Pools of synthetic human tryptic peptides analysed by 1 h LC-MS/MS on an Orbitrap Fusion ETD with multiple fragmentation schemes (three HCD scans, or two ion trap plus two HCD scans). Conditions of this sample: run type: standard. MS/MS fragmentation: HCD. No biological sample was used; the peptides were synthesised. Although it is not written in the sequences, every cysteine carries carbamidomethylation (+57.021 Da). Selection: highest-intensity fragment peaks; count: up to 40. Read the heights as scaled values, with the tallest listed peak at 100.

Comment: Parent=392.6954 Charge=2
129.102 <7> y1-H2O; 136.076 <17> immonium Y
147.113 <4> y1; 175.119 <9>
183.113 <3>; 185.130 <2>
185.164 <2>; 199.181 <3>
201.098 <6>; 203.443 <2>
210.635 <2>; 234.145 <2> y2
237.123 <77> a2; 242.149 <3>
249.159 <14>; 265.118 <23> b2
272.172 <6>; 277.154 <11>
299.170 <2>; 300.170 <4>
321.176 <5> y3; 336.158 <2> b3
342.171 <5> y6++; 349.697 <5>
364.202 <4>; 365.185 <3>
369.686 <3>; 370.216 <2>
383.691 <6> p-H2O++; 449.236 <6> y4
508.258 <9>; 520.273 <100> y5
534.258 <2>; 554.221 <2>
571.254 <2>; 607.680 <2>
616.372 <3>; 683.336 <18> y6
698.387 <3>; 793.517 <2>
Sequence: TYAQSSK (almost certain, 99%)
Monoisotopic mass: 783.3763 Da
Error: -0.0 ppm
Bonds covered: 6 of 6
Observed mass: 783.376 Da